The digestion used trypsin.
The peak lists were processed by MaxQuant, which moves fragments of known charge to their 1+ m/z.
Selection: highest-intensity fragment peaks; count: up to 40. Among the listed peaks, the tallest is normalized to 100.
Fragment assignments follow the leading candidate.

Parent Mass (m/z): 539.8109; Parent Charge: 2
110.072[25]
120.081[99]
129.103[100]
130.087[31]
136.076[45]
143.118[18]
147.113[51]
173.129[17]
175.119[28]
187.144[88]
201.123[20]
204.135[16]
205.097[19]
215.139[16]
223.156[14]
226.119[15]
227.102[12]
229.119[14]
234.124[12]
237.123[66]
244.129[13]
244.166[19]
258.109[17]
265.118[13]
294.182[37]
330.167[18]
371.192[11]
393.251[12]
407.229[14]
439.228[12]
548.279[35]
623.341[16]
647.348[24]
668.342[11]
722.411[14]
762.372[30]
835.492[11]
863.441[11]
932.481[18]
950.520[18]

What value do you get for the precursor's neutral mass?
The calculation (m/z − 1.00728) × 2 returns 1077.607 Da.

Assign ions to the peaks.
ion	m/z
y1	147.113
y2	294.182
y3	393.251
y5	623.341
y6	722.411
y7	835.492
y8	950.520
b2	244.129
y1-H2O	129.103
y1-NH3	130.087
b2-H2O	226.119
b2-NH3	227.102
internal VTE	330.167
Imm-F	120.081

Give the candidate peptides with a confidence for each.
KDIVTEVFK (99%)

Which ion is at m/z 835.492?
The m/z 835.492 peak is y7, meaning the last 7 residues (IVTEVFK), charge 1+.

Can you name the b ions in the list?
b2.